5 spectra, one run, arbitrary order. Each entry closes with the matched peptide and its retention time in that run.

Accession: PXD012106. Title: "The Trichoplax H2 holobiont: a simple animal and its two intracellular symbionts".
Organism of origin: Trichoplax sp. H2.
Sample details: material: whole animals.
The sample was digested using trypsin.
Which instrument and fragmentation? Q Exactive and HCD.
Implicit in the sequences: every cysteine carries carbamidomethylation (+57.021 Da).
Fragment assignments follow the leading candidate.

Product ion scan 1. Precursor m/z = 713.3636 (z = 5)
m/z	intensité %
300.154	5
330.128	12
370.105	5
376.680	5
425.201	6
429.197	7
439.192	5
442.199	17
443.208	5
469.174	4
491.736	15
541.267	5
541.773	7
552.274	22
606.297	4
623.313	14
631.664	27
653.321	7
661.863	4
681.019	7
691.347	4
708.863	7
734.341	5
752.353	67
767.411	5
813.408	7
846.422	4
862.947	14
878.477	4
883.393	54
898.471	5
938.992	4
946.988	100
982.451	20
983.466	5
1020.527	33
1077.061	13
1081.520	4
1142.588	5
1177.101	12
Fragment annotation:
y13++: 813.41
y14++: 862.95
y15++: 898.47
y16++: 946.99
y16+++: 631.66
y17++: 1020.53
y18++: 1077.06
y20++: 1177.10
y30+++: 1142.59
b4: 439.19
b5: 552.27
b6: 623.31
b7: 752.35
b7++: 376.68
b8: 883.39
b8++: 442.20
b9: 982.45
b9++: 491.74
b10: 1081.52
b10++: 541.27
b7-H2O: 734.34
internal DLA: 300.15
internal EAE: 330.13
internal DLAE: 429.20
internal EAEI: 443.21
b10++ iso1: 541.77
Potential peptides:
  HSVDLAEMVVEAEIFPAVLNCLKDTDEYVKK (99%)
tR = 421.1 min

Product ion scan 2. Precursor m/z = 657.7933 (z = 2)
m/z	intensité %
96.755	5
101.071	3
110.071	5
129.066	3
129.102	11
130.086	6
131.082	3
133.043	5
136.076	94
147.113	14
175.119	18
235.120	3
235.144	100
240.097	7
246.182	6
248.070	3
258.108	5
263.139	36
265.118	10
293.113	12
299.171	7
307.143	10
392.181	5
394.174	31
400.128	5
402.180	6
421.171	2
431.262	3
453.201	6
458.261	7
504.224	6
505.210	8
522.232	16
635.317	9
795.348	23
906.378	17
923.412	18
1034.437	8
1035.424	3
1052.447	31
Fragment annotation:
y1: 147.11
y2: 307.14
y3: 394.17
y4: 522.23
y5: 635.32
y6: 795.35
y7: 923.41
y8: 1052.45
b2: 263.14
b3: 392.18
y1-H2O: 129.10
y1-NH3: 130.09
y4-H2O: 504.22
y4-NH3: 505.21
y7-NH3: 906.38
y7-H2O++: 453.20
y8-H2O: 1034.44
y8-NH3: 1035.42
a2: 235.14
internal EQ-H2O: 240.10
internal SC: 248.07
internal EQ: 258.11
internal YE-CO: 265.12
internal YE: 293.11
internal QCL: 402.18
internal YEQ: 421.17
Imm-Q: 101.07
Imm-C(cam): 133.04
Imm-Y: 136.08
Potential peptides:
  VYEQCLQSCK (99%)
tR = 60.8 min

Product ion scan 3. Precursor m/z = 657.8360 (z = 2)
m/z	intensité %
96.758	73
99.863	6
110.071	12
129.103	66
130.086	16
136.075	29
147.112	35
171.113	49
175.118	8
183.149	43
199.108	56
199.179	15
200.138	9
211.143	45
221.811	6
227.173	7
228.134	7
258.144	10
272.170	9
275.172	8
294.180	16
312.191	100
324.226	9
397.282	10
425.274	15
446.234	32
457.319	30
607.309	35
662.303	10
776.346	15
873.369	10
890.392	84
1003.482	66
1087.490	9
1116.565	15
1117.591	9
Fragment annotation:
y1: 147.11
y2: 275.17
y4: 446.23
y6: 662.30
y7: 776.35
y8: 890.39
y9: 1003.48
y10: 1116.57
y11++: 607.31
b2: 199.11
b3: 312.19
b4: 425.27
y1-H2O: 129.10
y1-NH3: 130.09
y2-NH3: 258.14
y8-NH3: 873.37
b3-H2O: 294.18
a2: 171.11
a4: 397.28
internal PL-CO: 183.15
internal LL-CO: 199.18
internal LN-CO: 200.14
internal PL: 211.14
internal LL: 227.17
internal LN: 228.13
internal PLL: 324.23
Potential peptides:
  TPLLNNSEGNQK (99%)
tR = 64.8 min

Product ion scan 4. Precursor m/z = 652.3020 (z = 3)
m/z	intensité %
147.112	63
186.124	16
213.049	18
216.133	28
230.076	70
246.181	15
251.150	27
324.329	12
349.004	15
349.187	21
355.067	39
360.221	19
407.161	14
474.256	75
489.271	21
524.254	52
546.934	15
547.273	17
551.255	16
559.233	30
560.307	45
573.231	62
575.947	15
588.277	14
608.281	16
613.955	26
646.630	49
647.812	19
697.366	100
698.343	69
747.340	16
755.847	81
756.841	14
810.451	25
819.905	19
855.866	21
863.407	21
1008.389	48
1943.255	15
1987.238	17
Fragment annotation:
y1: 147.11
y2: 246.18
y3: 360.22
y4: 489.27
y5: 560.31
y6: 697.37
y6++: 349.19
y7: 810.45
y8++: 474.26
y11++: 647.81
y12++: 698.34
y13++: 755.85
y14++: 819.91
y14+++: 546.93
y15++: 863.41
y15+++: 575.95
y16+++: 613.96
b2: 230.08
b9: 1008.39
b10++: 573.23
y10-H2O++: 588.28
y13-NH3++: 747.34
b2-NH3: 213.05
precursor-NH3+++: 646.63
internal SK: 216.13
internal HL: 251.15
y14+++ iso1: 547.27
Potential peptides:
  DNSKDTTMDHLHAENVK (99%)
tR = 52.9 min

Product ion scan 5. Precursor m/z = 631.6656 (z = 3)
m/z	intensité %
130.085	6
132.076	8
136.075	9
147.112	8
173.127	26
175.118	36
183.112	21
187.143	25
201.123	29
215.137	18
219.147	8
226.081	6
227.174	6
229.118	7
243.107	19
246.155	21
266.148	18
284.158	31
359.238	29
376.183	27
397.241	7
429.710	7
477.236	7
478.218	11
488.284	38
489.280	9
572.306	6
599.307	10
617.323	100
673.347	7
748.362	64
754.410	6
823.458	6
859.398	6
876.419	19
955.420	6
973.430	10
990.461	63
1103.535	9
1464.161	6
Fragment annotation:
y1: 175.12
y2: 246.16
y3: 359.24
y4: 488.28
y5: 617.32
y6: 748.36
y7: 876.42
y8: 990.46
b2: 201.12
y5-H2O: 599.31
y7-NH3: 859.40
y7-H2O++: 429.71
y8-NH3: 973.43
b2-H2O: 183.11
b3-H2O: 284.16
b4-H2O: 397.24
a2: 173.13
internal TL-CO: 187.14
internal TL: 215.14
internal LI: 227.17
internal DL: 229.12
internal NQ: 243.11
internal LFD: 376.18
internal TLFD: 477.24
Potential peptides:
  VTTLFDLINQMEEIAR (99%)
tR = 424.7 min